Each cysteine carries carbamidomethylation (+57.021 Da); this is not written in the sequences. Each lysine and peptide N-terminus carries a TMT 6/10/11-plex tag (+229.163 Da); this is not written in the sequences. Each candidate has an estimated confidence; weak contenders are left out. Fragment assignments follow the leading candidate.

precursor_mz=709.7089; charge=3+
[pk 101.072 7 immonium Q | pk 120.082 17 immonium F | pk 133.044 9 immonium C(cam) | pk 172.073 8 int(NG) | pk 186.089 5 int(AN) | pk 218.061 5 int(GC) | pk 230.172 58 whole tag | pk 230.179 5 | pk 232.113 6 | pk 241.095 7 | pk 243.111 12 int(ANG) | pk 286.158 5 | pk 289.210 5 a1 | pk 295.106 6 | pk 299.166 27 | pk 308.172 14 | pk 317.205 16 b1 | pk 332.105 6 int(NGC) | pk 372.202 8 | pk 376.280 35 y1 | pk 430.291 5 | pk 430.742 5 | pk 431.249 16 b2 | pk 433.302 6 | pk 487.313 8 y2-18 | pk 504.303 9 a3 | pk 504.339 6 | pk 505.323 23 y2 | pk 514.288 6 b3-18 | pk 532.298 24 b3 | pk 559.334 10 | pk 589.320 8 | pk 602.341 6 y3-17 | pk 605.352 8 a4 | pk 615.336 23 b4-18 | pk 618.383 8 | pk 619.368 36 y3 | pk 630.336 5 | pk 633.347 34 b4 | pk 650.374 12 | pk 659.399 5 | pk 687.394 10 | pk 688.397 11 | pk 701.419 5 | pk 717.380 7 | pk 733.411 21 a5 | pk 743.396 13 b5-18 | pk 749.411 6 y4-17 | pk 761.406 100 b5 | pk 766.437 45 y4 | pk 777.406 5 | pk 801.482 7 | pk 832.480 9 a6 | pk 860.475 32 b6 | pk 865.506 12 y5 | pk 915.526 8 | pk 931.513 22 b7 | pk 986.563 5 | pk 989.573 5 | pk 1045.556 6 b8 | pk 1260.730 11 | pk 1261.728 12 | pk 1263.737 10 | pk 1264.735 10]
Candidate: SNTTQVANGCVFNEK (firm)
PTMs: only the fixed ones
Calculated mass: 2126.0832 Da
Intensity explained: 72%
Backbone bonds with an ion: 13 of 14
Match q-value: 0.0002
Protein match: Global transcriptional regulator CodY (codY, B8FRG7)
Position in protein: 89-103
Protein's organism: Desulfitobacterium hafniense
Precursor neutral mass: 2126.105 Da

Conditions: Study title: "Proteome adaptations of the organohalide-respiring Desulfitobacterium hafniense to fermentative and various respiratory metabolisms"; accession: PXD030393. The biological source of the sample is Desulfitobacterium hafniense DCB-2. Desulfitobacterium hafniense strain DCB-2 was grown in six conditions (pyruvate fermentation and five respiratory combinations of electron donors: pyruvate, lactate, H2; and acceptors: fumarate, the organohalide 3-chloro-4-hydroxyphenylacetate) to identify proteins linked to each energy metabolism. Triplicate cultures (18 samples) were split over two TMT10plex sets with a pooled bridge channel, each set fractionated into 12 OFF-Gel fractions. Experimental condition: strain: DCB-2; material: cells; extract: OFF-Gel peptide fraction; fraction: 07. The proteins underwent trypsin digestion. Instrument: Orbitrap Fusion Lumos; fragmentation: HCD.